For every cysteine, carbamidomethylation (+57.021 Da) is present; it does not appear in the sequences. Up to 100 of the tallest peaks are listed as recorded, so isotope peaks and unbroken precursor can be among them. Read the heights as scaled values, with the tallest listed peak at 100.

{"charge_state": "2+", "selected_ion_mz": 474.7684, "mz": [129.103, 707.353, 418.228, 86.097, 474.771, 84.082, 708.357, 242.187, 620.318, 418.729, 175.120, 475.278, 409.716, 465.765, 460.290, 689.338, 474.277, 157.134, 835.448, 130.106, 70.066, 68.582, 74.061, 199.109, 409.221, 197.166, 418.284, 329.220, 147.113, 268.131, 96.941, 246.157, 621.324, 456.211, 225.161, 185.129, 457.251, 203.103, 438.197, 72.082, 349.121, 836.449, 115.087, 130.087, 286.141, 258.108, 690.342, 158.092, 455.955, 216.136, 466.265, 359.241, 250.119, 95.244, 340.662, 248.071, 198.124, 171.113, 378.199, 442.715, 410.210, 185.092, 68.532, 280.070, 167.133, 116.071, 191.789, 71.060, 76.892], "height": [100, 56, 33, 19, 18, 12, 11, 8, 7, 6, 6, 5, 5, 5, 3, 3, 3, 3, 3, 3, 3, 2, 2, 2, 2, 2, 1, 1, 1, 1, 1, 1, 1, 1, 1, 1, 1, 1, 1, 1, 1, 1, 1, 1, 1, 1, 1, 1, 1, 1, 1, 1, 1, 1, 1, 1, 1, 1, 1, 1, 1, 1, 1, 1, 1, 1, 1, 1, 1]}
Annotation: [(175.120, "y1"), (246.157, "y2"), (359.241, "y3"), (460.290, "y4"), (620.318, "y5"), (707.353, "y6"), (835.448, "y7"), (418.228, "y7²⁺"), (242.187, "b2"), (329.220, "b3"), (158.092, "y1-NH3"), (689.338, "y6-H2O"), (409.221, "y7-H2O²⁺"), (409.716, "y7-NH3²⁺"), (225.161, "b2-NH3"), (465.765, "prec-H2O²⁺"), (474.771, "prec²⁺"), (157.134, "internal LA-CO"), (185.129, "internal LA"), (198.124, "internal KS-H2O"), (216.136, "internal KS"), (248.071, "internal SC"), (349.121, "internal SCT"), (74.061, "immonium T"), (84.082, "immonium K-NH3"), (86.097, "immonium L/I"), (418.729, "y7²⁺ isotope"), (466.265, "prec-H2O²⁺ isotope"), (475.278, "prec²⁺ isotope"), (621.324, "y5 isotope"), (690.342, "y6-H2O isotope"), (708.357, "y6 isotope"), (836.449, "y7 isotope")]
ID: IKSCTLAR
Reliability: confident
Elemental formula: C39H73N13O12S | Calculated monoisotopic mass: 947.5222 Da | Precursor error: +0.0 ppm | Bond coverage: 7 of 7 | Organism: Homo sapiens

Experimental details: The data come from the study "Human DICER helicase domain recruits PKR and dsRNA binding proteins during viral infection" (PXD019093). The specimen is from Homo sapiens. Sample details: material: cell lysate; treatment: Semliki forest virus infection; extract: anti-HA immunoprecipitation. Measurements were performed with Q Exactive as the instrument.